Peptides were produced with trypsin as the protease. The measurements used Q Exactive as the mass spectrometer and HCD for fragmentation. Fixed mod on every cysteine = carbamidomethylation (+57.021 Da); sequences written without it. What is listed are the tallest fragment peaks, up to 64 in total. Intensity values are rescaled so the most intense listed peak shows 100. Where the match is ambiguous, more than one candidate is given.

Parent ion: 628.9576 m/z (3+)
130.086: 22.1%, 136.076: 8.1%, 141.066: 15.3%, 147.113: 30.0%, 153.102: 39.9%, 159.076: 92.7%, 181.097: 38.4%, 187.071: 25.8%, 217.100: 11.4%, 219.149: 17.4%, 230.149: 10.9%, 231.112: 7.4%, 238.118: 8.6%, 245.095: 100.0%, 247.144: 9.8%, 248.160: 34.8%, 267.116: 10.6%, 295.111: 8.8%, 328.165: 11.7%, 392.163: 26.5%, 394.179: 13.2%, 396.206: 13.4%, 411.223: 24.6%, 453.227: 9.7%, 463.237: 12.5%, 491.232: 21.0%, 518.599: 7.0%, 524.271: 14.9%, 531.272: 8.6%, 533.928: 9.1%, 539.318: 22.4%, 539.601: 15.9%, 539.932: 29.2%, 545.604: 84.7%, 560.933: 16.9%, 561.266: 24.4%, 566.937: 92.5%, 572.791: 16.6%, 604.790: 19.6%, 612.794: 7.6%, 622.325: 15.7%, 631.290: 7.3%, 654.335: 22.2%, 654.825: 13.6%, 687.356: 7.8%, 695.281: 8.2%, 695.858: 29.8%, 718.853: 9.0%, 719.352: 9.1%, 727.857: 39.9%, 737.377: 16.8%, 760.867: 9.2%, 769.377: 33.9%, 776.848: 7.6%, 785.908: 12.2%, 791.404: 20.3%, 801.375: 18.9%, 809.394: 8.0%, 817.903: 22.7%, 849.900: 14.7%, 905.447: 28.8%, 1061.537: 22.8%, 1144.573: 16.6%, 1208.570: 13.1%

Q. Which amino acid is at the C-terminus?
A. Residue: lysine (K).

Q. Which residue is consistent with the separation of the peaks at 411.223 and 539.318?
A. The gap is 128.095, which matches lysine (K), residue mass 128.095.

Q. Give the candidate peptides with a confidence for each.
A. DAPM[Oxidation]FVM[Oxidation]GVNHDKYTK [0.99]

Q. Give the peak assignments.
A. y1-NH3 at 130.086 | imm Y at 136.076 | y1 at 147.113 | a2 at 159.076 | b2 at 187.071 | y2-H2O at 230.149 | y2 at 248.160 | internal-PM[Oxidation]F at 392.163 | internal-M[Oxidation]FV at 394.179 | y6(2+) at 396.206 | y3 at 411.223 | y7(2+) at 453.227 | internal-PM[Oxidation]FV at 491.232 | y9(2+) at 531.272 | y4 at 539.318 | y14(3+) at 566.937 | y10-CH4SO(2+) at 572.791 | y10(2+) at 604.790 | y12-CH4SO(2+) at 695.858 | y12-H2O(2+) at 718.853 | y12-H2O(2+) isotope at 719.352 | y12(2+) at 727.857 | y13-CH4SO(2+) at 769.377 | y6 at 791.404 | y13(2+) at 801.375 | y14-CH4SO(2+) at 817.903 | y14(2+) at 849.900 | y7 at 905.447 | y9 at 1061.537 | y10-CH4SO at 1144.573 | y10 at 1208.570